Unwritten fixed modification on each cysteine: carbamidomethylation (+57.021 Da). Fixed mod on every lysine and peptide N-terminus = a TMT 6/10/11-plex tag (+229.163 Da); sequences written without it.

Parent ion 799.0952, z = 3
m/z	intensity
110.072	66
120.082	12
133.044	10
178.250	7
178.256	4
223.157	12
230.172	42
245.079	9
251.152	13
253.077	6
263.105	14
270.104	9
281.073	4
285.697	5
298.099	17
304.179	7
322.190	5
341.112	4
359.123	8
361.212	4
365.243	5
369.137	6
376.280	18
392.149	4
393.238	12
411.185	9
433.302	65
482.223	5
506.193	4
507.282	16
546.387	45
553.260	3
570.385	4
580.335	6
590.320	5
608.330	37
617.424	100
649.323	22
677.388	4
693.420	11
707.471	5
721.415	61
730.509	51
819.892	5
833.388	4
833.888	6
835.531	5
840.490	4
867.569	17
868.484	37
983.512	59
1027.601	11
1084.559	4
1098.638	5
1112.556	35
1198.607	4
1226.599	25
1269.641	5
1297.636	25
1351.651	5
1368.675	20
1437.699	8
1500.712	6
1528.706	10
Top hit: YNTLFDENAACHLALGK
ID confidence: very high, 99%
Mods: only the fixed ones | Theoretical neutral mass: 2394.2408 Da | Error: +9.6 ppm | Share of listed intensity explained: 91% | Cleavages seen: 16 of 16 | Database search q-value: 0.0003 | Protein: Peptidase M29 aminopeptidase II (Dhaf_2902, B8FYK2) | Location: 333-349 | Order not shown by the fragments: none
Peak labels: {"H immonium": 110.07, "F immonium": 120.08, "C(cam) immonium": 133.04, "int. HL-CO": 223.16, "cleaved tag": 230.17, "int. DE": 245.08, "int. HL": 251.15, "int. FD": 263.11, "int. CH-CO": 270.10, "int. CH": 298.10, "int. HLA": 322.19, "int. DEN-H2O": 341.11, "int. DEN": 359.12, "a1+": 365.24, "int. ACH": 369.14, "y1+": 376.28, "int. FDE": 392.15, "b1+": 393.24, "int. CHL": 411.19, "y2+": 433.30, "int. ACHL": 482.22, "int. FDEN": 506.19, "b2+": 507.28, "y3+": 546.39, "a3+": 580.34, "b3-H2O+": 590.32, "b3+": 608.33, "y4+": 617.42, "a4+": 693.42, "b4+": 721.42, "y5+": 730.51, "b12++": 833.39, "b12++ isotope": 833.89, "a5+": 840.49, "y6+": 867.57, "b5+": 868.48, "b6+": 983.51, "y7+": 1027.60, "a7+": 1084.56, "y8+": 1098.64, "b7+": 1112.56, "a8+": 1198.61, "b8+": 1226.60, "a9+": 1269.64, "b9+": 1297.64, "b10-NH3+": 1351.65, "b10+": 1368.68, "a11+": 1500.71, "b11+": 1528.71}

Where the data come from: Organism: Desulfitobacterium hafniense DCB-2. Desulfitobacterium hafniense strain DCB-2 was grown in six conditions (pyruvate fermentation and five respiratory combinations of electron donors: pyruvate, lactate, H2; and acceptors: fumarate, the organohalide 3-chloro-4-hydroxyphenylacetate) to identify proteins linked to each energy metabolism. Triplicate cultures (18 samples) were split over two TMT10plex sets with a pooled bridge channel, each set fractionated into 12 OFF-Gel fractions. The sample: strain: DCB-2; material: cells; extract: OFF-Gel peptide fraction; fraction: 05. enzyme=trypsin. MS/MS on Orbitrap Fusion Lumos, fragmentation by HCD.